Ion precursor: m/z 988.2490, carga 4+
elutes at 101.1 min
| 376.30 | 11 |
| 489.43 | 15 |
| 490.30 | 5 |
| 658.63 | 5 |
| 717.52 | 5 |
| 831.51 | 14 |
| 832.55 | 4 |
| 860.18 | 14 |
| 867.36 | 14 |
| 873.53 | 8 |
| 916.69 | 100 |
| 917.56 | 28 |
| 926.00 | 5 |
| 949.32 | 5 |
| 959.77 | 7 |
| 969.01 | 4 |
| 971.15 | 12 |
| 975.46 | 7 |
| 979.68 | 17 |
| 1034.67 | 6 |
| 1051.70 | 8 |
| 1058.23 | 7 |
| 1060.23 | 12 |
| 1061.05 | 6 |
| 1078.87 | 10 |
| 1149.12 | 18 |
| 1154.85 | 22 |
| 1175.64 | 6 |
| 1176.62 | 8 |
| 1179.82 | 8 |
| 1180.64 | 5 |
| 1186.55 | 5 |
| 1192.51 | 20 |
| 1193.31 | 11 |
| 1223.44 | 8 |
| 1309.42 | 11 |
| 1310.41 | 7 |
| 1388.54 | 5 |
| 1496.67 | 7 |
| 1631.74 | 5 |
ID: (+229.16)-AAGSPSSSDQDEK(+229.16)LPGQDESTAGTSEQNDILK(+229.16)
Estimated probability: 90%
Chemical formula: C155[13C]12H272N41[15N]3O65
Calculated monoisotopic mass: 3948.9645 Da
Mass error: +0.6 ppm
Intensity explained: 49%
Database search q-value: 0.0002
Protein match: Protein PRRC2C (PRRC2C, Q9Y520)
Measured neutral mass: 3948.967 Da
Order not fixed by the main ion series: A1-K13, P15-E19, T21-A22, G23-T24, S25-E26, D29-I30
Matched peaks:
| m/z | ion |
|---|---|
| 376.30 | y1 |
| 489.43 | y2 |
| 717.52 | y4 |
| 831.51 | y5 |
| 959.77 | y6 |
| 1175.64 | y8 |
| 1060.23 | y18^2 |
| 860.18 | b13^2 |
| 916.69 | b14^2 |
| 1179.82 | b19^2 |
| 1223.44 | b20^2 |
| 1309.42 | b22^2 |
| 1388.54 | b24^2 |
| 1496.67 | b26^2 |
| 490.30 | y2 13C |
| 832.55 | y5 13C |

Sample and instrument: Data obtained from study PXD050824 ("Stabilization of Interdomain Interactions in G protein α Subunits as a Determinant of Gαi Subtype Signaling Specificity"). Sample species: Homo sapiens. The digestion used trypsin. MS2 spectra: CID, acquired on Orbitrap Fusion. Fragments were measured at unit resolution, so match them within 0.5 m/z.